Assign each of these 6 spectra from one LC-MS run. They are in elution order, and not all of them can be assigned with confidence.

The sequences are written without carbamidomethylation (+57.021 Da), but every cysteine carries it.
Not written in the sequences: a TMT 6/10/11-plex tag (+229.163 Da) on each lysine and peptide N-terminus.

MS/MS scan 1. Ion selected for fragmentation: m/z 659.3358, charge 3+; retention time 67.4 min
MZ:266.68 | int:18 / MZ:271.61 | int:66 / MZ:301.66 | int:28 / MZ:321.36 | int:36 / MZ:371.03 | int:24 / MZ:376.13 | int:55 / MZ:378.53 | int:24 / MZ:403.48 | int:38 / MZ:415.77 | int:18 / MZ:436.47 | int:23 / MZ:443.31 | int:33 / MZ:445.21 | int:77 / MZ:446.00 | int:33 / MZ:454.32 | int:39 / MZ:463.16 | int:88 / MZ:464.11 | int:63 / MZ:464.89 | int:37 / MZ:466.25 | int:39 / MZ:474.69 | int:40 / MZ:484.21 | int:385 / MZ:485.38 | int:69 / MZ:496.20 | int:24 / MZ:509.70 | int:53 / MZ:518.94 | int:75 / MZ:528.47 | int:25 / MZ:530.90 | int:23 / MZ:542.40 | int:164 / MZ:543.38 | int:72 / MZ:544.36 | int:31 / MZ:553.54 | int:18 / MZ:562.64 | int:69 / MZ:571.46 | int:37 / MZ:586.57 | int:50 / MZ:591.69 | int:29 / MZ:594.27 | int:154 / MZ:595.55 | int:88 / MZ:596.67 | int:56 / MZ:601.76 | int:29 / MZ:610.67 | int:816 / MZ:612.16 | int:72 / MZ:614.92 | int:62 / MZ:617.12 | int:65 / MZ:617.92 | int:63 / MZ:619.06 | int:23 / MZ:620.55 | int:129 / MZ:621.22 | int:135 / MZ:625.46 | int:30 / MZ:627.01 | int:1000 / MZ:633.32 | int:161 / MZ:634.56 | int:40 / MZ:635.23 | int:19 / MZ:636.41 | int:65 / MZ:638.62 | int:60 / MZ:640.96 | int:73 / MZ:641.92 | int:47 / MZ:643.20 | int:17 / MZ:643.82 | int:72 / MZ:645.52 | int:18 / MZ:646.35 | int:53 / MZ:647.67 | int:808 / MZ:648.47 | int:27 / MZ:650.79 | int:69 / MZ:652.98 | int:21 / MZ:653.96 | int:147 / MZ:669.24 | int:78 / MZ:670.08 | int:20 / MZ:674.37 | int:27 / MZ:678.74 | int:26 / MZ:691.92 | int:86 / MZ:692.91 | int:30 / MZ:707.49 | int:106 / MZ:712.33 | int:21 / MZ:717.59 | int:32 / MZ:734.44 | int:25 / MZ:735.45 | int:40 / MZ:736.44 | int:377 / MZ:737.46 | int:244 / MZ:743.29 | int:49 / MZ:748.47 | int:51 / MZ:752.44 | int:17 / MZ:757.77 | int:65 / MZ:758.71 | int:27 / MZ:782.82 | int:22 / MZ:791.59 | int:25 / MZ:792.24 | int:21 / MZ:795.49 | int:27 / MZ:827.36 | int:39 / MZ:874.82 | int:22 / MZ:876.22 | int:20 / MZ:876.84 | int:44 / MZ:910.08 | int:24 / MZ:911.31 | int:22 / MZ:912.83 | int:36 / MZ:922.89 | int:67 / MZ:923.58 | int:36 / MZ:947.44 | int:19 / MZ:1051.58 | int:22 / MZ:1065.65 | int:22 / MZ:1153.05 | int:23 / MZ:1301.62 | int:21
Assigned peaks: 627.01 [precursor-98^3]; 542.40 [b3-98]; 594.27 [y3]; 620.55 [y9^2]; 707.49 [y4]; 463.16 [y2 or b6^2]; 691.92 [b10^2]; 543.38 [b3-98+i]; 271.61 [b3-98^2]; 376.13 [y1]; 586.57 [b9-98^2]; 827.36 [b6-98]; 1051.58 [y7]
Proposed peptide: SRS[Phospho]PSTESQLMSK
Probability correct: 70%
Next best: SRSPS[Phospho]TESQLMSK, probability 10%; SRSPST[Phospho]ESQLMSK, probability 10%; SRSPSTES[Phospho]QLMSK, probability 5%
The peaks do not settle the modification site.
Protein's organism: Mus musculus

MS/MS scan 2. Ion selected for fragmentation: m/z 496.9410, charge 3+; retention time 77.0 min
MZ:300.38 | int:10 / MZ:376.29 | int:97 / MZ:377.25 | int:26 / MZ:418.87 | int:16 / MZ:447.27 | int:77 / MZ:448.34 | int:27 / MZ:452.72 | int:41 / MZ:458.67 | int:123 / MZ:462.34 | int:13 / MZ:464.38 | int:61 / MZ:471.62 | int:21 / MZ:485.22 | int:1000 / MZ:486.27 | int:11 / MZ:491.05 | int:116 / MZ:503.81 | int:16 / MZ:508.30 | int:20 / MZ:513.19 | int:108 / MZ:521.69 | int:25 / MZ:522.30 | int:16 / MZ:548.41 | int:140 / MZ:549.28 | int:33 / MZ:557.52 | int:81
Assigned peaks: 548.41 [y3]; 491.05 [precursor-18^3]; 513.19 [b3-98 or b8-18^2]; 376.29 [y1]; 557.52 [b9^2]; 447.27 [y2]; 549.28 [y3+i]; 448.34 [y2+i]; 377.25 [y1+i]; 521.69 [b8^2]
Proposed peptide: TIS[Phospho]VSGSTAK
Probability correct: 40%
Next best: T[Phospho]ISVSGSTAK, probability 20%; TISVS[Phospho]GSTAK, probability 20%; TISVSGS[Phospho]TAK, probability 5%
The peaks do not settle the modification site.
Protein's organism: Mus musculus

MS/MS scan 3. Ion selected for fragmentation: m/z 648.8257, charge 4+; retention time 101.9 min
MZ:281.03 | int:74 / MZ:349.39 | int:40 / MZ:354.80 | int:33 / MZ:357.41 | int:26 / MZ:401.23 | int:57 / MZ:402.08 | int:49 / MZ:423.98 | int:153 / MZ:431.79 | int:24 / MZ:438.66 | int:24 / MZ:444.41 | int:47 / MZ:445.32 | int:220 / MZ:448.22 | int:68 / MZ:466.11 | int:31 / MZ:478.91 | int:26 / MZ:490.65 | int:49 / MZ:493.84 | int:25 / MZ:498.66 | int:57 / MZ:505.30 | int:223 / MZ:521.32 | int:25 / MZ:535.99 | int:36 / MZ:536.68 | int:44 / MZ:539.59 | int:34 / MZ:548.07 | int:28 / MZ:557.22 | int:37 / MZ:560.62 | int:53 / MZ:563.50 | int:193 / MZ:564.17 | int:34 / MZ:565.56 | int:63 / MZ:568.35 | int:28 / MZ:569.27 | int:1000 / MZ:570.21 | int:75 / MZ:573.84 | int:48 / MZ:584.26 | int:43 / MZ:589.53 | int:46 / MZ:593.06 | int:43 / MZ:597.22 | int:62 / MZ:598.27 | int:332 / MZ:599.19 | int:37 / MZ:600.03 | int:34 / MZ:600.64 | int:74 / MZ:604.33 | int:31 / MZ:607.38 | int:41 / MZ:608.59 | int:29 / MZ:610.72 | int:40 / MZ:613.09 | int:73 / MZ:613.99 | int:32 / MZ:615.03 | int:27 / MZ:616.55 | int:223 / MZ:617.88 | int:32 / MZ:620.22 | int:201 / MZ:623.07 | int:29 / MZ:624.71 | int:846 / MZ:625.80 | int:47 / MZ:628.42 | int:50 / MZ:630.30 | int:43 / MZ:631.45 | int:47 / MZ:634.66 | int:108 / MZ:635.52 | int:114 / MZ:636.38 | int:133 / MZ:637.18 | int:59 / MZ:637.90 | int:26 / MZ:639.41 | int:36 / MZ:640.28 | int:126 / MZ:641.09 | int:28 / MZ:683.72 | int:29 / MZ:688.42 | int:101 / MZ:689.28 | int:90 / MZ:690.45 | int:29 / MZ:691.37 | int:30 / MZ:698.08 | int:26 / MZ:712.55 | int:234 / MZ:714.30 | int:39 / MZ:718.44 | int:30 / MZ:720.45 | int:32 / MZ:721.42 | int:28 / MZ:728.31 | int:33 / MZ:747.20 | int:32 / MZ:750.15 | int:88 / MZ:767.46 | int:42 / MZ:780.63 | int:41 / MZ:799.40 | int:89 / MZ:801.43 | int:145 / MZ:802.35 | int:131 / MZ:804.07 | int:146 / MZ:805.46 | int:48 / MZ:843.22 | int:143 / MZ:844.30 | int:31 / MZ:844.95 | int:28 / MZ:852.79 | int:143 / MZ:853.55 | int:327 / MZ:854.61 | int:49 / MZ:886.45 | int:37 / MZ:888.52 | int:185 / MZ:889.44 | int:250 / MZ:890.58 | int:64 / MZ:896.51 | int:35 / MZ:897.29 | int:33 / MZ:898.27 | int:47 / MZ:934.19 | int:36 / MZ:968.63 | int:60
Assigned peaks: 569.27 [y11^3]; 624.71 [precursor-98^4]; 598.27 [y12^3]; 445.32 [y2-18]; 888.52 [b6]; 801.43 [b5]; 852.79 [y11^2]; 688.42 [b4]
Proposed peptide: TEEVLSPDGS[Phospho]PSKS[Phospho]PSK
Probability correct: 40%
Next best: TEEVLSPDGS[Phospho]PSKSPS[Phospho]K, probability 20%; TEEVLSPDGSPS[Phospho]KS[Phospho]PSK, probability 15%; TEEVLSPDGSPSKS[Phospho]PS[Phospho]K, probability 10%; something unlisted, probability 15%
The peaks do not settle the modification site.
Protein's organism: Mus musculus

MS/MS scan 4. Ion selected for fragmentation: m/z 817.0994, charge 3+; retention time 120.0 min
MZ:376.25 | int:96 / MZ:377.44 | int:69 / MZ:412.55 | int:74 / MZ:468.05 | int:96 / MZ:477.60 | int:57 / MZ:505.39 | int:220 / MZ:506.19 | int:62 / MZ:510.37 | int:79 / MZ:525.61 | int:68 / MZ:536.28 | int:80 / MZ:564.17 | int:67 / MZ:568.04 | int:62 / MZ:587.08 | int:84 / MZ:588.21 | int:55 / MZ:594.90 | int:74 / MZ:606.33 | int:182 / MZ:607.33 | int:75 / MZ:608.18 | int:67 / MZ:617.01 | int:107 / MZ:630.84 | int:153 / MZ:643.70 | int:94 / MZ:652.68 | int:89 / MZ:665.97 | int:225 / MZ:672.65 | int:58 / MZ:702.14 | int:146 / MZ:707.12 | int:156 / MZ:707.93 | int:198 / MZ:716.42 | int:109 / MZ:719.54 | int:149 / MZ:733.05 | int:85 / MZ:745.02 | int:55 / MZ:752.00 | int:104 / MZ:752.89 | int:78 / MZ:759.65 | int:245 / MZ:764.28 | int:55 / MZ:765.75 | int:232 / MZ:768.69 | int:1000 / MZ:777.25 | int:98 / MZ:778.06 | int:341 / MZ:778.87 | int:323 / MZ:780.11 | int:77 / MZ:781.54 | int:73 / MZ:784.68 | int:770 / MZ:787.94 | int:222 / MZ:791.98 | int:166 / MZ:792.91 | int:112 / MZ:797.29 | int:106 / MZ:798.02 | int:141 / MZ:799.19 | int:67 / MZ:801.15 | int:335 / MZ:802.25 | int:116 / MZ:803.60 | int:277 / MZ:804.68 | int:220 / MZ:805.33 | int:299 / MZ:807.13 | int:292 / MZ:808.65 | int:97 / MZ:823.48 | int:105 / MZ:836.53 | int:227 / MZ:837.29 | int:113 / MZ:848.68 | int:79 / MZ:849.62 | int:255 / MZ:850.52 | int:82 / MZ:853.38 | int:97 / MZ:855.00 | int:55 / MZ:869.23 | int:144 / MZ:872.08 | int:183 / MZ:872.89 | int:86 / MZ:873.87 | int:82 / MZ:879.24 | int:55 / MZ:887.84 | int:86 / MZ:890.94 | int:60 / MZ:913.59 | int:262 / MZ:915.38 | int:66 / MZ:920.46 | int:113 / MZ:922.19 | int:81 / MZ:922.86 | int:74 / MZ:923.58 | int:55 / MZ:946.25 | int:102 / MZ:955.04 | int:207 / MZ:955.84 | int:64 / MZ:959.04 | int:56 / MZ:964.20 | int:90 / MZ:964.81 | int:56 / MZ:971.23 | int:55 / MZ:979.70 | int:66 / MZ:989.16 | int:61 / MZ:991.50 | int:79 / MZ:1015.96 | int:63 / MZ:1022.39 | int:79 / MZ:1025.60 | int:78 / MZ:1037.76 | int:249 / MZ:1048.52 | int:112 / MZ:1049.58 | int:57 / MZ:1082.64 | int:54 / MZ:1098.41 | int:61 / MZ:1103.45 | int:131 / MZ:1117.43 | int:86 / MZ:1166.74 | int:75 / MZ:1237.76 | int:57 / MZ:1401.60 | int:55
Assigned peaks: 784.68 [precursor-98^3]; 801.15 [b13^2]; 913.59 [b16-18^2]; 849.62 [y6]; 1037.76 [b18^2]; 765.75 [b12^2]; 836.53 [b14^2]; 665.97 [b10^2]; 505.39 [y2]; 872.08 [b15^2]; 606.33 [y3]; 791.98 [b13-18^2]; 920.46 [y7]; 1048.52 [y8 or b8-98]; 716.42 [b12-98^2]; 617.01 [b10-98^2]; 752.00 [b13-98^2]; 376.25 [y1]; 468.05 [b7-98^2]; 964.20 [b17-18^2]; 652.68 [y11^2 or b11-98^2]; 850.52 [y6+i]; 1025.60 [y17^2]; 607.33 [y3+i]; 506.19 [y2+i]; 1401.60 [b11]
Proposed peptide: GISLS[Phospho]HQNLAAQAAATTEK
Probability correct: 75%
Next best: GIS[Phospho]LSHQNLAAQAAATTEK, probability 25%
The peaks do not settle the modification site.
Protein's organism: Mus musculus

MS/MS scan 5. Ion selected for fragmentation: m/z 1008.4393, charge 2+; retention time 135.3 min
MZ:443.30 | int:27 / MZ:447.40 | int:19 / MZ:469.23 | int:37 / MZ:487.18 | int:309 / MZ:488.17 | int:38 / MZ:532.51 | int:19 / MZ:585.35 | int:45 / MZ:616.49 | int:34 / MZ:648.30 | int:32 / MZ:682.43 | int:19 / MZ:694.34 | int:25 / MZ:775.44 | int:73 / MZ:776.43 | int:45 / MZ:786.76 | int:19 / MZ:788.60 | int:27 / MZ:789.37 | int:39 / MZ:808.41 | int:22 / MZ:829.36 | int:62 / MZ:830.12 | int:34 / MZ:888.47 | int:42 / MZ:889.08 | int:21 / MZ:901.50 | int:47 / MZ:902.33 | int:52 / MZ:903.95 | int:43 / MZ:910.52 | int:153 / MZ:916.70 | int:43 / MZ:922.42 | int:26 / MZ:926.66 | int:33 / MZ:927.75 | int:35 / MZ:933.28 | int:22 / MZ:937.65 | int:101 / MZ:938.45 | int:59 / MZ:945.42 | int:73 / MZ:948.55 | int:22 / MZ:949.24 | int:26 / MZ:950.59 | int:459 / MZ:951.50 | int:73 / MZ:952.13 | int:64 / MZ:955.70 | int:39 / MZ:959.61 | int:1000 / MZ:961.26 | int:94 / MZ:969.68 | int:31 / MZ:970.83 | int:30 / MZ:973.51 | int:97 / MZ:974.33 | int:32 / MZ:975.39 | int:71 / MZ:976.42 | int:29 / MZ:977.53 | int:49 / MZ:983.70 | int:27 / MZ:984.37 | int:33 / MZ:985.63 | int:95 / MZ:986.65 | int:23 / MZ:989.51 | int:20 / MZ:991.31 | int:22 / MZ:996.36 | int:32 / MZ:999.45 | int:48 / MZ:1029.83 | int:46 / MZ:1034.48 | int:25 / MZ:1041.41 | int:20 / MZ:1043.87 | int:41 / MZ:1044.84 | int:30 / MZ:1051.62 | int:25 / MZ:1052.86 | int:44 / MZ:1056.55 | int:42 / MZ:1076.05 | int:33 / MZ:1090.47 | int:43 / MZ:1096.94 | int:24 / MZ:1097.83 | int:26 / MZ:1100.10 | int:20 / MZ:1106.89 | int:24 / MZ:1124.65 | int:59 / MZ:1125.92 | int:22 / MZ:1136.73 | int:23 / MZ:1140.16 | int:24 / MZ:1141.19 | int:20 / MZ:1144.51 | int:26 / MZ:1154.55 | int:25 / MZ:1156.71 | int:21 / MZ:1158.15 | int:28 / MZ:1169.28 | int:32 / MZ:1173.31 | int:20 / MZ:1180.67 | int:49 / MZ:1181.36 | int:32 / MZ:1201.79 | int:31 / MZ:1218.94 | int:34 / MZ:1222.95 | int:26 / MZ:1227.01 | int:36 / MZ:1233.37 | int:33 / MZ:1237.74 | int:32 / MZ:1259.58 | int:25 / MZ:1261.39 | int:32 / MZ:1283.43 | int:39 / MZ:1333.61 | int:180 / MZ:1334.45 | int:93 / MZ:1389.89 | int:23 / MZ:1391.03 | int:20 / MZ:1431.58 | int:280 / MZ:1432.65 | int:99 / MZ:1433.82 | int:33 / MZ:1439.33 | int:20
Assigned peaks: 959.61 [precursor-98^2]; 487.18 [b3-98 or y8^2]; 1431.58 [y12]; 1333.61 [y12-98]; 1432.65 [y12+i]; 973.51 [y8]; 945.42 [b7-98]; 585.35 [b3]; 648.30 [y5]; 974.33 [y8+i]
Proposed peptide: STS[Phospho]PPPS[Phospho]PEVWAESR
Probability correct: 65%
Next best: S[Phospho]TSPPPS[Phospho]PEVWAESR, probability 20%; something unlisted, probability 15%
The peaks do not settle the modification site.
Protein's organism: Mus musculus

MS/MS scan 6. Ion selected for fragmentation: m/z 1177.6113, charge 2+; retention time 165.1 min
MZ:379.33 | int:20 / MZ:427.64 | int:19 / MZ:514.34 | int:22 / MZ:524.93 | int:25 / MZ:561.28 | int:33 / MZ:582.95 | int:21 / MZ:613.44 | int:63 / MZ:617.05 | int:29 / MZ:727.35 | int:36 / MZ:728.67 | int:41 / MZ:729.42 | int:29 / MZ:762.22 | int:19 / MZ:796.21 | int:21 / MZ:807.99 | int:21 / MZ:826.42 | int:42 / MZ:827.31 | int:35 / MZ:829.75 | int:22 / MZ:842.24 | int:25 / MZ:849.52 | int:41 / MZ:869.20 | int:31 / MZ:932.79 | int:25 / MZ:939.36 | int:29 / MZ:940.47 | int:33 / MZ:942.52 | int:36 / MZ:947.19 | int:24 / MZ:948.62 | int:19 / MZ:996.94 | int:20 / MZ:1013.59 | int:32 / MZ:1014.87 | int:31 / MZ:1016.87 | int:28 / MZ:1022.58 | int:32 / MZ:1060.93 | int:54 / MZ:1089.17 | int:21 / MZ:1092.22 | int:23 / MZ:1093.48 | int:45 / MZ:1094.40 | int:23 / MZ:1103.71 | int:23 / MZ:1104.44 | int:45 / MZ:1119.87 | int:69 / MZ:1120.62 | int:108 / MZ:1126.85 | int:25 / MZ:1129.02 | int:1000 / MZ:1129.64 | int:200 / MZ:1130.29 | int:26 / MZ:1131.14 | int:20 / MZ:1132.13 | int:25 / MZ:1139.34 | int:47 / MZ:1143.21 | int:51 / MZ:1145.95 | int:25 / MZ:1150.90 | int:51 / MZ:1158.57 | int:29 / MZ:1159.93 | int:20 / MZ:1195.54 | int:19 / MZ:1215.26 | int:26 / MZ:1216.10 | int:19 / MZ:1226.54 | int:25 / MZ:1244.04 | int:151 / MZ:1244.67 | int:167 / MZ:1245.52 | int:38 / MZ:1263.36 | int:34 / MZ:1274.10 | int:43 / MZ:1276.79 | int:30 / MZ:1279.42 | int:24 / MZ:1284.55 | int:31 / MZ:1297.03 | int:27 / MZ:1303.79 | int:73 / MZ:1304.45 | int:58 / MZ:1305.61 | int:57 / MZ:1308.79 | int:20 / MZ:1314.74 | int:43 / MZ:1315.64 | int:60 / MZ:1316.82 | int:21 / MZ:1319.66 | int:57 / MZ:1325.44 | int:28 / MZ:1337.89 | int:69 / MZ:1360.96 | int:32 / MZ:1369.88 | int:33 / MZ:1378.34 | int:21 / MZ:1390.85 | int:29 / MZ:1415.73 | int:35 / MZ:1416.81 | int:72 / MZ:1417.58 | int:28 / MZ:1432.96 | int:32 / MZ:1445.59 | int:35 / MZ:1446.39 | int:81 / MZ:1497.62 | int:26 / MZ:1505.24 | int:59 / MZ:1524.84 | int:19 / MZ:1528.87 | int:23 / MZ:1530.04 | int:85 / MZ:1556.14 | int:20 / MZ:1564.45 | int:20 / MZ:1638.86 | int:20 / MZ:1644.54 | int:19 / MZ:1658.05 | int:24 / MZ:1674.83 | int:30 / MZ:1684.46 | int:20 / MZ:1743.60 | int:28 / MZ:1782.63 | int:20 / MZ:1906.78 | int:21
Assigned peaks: 1129.02 [precursor-98^2]; 1129.64 [y10-17]; 1244.04 [y11]; 613.44 [b4-98]; 1093.48 [b8-18]; 826.42 [b5]; 1415.73 [y13]; 561.28 [y4]; 1013.59 [b8-98]; 1022.58 [b7-18]; 939.36 [b6]; 1528.87 [y14]; 514.34 [b3-98]; 1638.86 [b14-98]
Proposed peptide: S[Phospho]QSVDITAPGFNPLGGAGK
Probability correct: 65%
Next best: SQS[Phospho]VDITAPGFNPLGGAGK, probability 35%
The peaks do not settle the modification site.
Protein's organism: Mus musculus

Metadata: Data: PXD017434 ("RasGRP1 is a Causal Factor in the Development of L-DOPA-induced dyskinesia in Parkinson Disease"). Taxon: Mus musculus. The sample: material: striatum; treatment: L-DOPA; extract: phosphopeptide enrichment (Fe-NTA). The enzyme used for digestion was trypsin. Instrument = Orbitrap Fusion; fragmentation = CID. Fragment masses are of low resolution, good to about 0.5 m/z.